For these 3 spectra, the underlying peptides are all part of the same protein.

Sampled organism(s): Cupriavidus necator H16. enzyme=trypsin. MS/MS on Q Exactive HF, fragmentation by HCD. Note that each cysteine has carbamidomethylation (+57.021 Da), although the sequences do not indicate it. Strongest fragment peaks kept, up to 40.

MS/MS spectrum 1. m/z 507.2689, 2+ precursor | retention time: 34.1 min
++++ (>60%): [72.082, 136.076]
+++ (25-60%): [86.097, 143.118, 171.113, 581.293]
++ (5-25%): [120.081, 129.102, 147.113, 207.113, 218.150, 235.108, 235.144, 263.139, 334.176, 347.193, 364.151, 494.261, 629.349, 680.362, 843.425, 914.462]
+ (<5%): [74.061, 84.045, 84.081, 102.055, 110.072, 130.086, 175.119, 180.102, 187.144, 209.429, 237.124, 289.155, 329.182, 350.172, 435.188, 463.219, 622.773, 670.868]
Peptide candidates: {"VAYVSFEAK": "99%"}
Fragment annotation: 147.113 (y1) | 218.150 (y2) | 347.193 (y3) | 494.261 (y4) | 581.293 (y5) | 680.362 (y6) | 843.425 (y7) | 914.462 (y8) | 171.113 (b2) | 334.176 (b3) | 129.102 (y1-H2O) | 130.086 (y1-NH3) | 329.182 (y3-H2O) | 143.118 (a2) | 207.113 (int. AY-CO) | 235.108 (int. AY) | 235.144 (int. YV-CO) | 263.139 (int. YV) | 350.172 (int. YVS) | 364.151 (int. SFE) | 435.188 (int. SFEA) | 463.219 (int. VSFE) | 72.082 (imm(V)) | 84.045 (imm(E-H2O)) | 84.081 (imm(K-NH3)) | 102.055 (imm(E)) | 120.081 (imm(F)) | 136.076 (imm(Y))

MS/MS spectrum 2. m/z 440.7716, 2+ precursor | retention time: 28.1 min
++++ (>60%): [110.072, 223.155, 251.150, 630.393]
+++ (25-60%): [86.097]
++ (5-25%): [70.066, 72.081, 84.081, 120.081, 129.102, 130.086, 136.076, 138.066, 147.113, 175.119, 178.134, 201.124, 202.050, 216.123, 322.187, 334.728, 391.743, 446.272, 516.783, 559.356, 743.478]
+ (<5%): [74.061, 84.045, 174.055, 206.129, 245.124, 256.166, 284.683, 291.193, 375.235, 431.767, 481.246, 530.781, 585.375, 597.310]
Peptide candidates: {"HLALALSR": "99%"}
Fragment annotation: 175.119 (y1) | 375.235 (y3) | 446.272 (y4) | 559.356 (y5) | 630.393 (y6) | 743.478 (y7) | 251.150 (b2) | 322.187 (b3) | 245.124 (y2-NH3) | 223.155 (a2) | 431.767 (prec-H2O++) | 201.124 (int. LS) | 256.166 (int. ALA) | 86.097 (imm(L/I)) | 110.072 (imm(H))

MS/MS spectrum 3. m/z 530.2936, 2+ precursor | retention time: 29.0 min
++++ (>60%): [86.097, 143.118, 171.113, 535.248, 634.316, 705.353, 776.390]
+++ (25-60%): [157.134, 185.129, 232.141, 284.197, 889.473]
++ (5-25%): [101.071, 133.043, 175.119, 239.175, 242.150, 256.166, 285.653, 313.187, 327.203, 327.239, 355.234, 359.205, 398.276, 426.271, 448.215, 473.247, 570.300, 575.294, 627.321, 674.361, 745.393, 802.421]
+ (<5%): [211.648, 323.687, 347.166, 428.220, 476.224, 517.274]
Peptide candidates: {"AVLAAVSTDGR": "99%"}
Fragment annotation: 175.119 (y1) | 232.141 (y2) | 347.166 (y3) | 448.215 (y4) | 535.248 (y5) | 634.316 (y6) | 705.353 (y7) | 776.390 (y8) | 889.473 (y9) | 171.113 (b2) | 284.197 (b3) | 355.234 (b4) | 426.271 (b5) | 143.118 (a2) | 327.239 (a4) | 398.276 (a5) | 157.134 (int. LA-CO) | 185.129 (int. LA) | 242.150 (int. AAV) | 256.166 (int. LAA) | 86.097 (imm(L/I))
Likely co-fragmented peptide: DGFRVVAGCGPNSPR/3 at m/z 530.26, with 359.205 (y3) | 473.247 (y4) | 476.224 (b4) | 570.300 (y5) | 575.294 (b5) | 627.321 (y6) | 674.361 (b6) | 802.421 (b8)

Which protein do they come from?
Tol-Pal system protein TolB (tolB, Q0K7W5).

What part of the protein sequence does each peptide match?
VAYVSFEAK (238-246), HLALALSR (281-288), AVLAAVSTDGR (425-435).

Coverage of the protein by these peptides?
28 out of 457 residues (6%).